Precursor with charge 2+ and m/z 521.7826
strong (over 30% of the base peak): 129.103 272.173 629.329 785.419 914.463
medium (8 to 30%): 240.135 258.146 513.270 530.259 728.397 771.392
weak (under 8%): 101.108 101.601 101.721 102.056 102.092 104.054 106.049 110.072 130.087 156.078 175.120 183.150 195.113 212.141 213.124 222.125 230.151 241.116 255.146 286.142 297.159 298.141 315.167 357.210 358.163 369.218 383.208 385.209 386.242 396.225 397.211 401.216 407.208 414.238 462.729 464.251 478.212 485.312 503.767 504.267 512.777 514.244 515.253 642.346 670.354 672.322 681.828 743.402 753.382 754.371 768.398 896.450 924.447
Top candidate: KEGVVEEPR, 99%
Modified residues: none
Formula: C44H75N13O16
Theoretical neutral mass: 1041.5455 Da
Share of listed intensity explained: 78%
Cleavages seen: 8 of 8
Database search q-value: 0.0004
Precursor neutral mass: 1041.551 Da
Residues the ladder does not order: none
Labelled peaks:
m/z 101.11: a1
m/z 102.06: imm E
m/z 175.12: y1
m/z 230.15: a2
m/z 240.14: b2-H2O
m/z 241.12: b2-NH3
m/z 255.15: y2-NH3
m/z 258.15: b2
m/z 272.17: y2
m/z 286.14: internal EGV
m/z 297.16: b3-H2O
m/z 298.14: b3-NH3
m/z 315.17: b3
m/z 358.16: internal VEE
m/z 383.21: y3-H2O
m/z 385.21: internal EGVV
m/z 386.24: a4
m/z 396.23: b4-H2O
m/z 397.21: b4-NH3
m/z 401.22: y3
m/z 414.24: b4
m/z 512.78: parent-H2O++
m/z 513.27: parent-NH3++
m/z 530.26: y4
m/z 629.33: y5
m/z 642.35: b6
m/z 728.40: y6
m/z 743.40: a7
m/z 753.38: b7-H2O
m/z 754.37: b7-NH3
m/z 768.40: y7-NH3
m/z 771.39: b7
m/z 785.42: y7
m/z 896.45: y8-H2O
m/z 914.46: y8

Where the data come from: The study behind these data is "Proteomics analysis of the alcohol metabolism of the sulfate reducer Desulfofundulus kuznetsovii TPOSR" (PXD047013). The sample derives from Desulfofundulus sp. TPOSR. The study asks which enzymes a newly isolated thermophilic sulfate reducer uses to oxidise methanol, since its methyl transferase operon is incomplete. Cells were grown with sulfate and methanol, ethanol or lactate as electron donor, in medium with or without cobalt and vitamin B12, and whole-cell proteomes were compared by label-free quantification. Conditions of this sample: strain: TPOSR (DSM 110707); genome: GCF_011393055.1; material: cells; treatment: methanol (20 mM) as electron donor; time: mid-exponential phase. Proteins were proteolysed with trypsin. Instrument: Orbitrap Exploris 480; fragmentation: HCD.